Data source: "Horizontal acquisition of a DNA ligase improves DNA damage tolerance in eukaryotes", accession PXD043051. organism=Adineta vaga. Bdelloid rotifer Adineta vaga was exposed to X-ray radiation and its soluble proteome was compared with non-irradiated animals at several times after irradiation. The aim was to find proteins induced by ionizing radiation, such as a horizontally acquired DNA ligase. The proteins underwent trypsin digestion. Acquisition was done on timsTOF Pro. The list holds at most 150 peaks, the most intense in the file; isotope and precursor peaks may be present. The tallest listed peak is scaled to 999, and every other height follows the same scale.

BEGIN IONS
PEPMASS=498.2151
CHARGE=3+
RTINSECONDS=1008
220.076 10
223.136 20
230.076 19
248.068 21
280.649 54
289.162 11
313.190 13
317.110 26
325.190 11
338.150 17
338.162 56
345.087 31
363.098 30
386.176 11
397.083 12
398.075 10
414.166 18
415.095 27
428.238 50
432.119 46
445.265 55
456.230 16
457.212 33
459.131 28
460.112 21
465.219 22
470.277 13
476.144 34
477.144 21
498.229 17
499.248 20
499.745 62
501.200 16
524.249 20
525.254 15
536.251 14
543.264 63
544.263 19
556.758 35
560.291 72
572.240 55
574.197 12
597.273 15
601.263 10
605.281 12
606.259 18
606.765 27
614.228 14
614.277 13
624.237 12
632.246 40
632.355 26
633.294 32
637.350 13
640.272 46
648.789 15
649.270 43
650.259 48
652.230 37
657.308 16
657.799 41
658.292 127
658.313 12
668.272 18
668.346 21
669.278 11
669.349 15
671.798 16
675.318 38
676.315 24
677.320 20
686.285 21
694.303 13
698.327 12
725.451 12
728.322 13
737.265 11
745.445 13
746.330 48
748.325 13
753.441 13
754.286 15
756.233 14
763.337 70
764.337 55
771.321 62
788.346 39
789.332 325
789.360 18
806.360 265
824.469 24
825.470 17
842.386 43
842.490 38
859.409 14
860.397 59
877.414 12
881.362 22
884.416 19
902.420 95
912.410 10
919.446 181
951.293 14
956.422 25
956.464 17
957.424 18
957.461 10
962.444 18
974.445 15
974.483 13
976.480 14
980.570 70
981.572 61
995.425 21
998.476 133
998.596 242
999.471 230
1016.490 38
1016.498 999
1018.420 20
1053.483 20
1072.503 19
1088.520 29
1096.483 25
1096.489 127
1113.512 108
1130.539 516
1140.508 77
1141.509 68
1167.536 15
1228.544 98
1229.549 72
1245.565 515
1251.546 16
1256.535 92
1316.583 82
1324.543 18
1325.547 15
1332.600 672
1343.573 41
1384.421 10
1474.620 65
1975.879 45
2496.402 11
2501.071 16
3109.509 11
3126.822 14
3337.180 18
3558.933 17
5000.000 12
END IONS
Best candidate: C[Carbamidomethyl]SDNPIMDDNRR, 0.99
PTMs: carbamidomethylation on C1
Chemical formula: C56H93N21O23S2
Calculated monoisotopic mass: 1491.6195 Da
Matched intensity: 62%
Cleavages seen: 9 of 11
Order not shown by the fragments: N10-R12
Peak identities: 220.076 a2+; 223.136 y3++; 230.076 int(DN); 248.068 b2+; 280.649 y4++; 317.110 int(SDN); 325.190 int(NPI); 338.162 y5++; 345.087 b3-H2O+; 363.098 b3+; 386.176 int(DNR); 428.238 y3-NH3+; 445.265 y3+; 456.230 int(NPIM); 457.212 int(PIMD); 459.131 b4-H2O+; 460.112 b4-NH3+; 476.144 int(MDDN); 477.144 int(MDDN) iso1; 543.264 y4-NH3+; 544.263 y4-NH3+ iso1; 560.291 y4+; 572.240 int(PIMDD); 574.197 b5+; 614.277 y10-H2O++; 657.308 y5-H2O+; 657.799 y11-H2O++; 658.292 y5-NH3+; 658.313 y5-H2O+ iso1; 675.318 y5+; 686.285 int(PIMDDN); 788.346 y6-H2O+; 789.332 y6-NH3+; 806.360 y6+; 902.420 y7-NH3+; 919.446 y7+; 999.471 y8-NH3+; 1016.498 y8+; 1113.512 y9-NH3+; 1130.539 y9+; 1228.544 y10-NH3+; 1229.549 y10-NH3+ iso1; 1245.565 y10+; 1332.600 y11+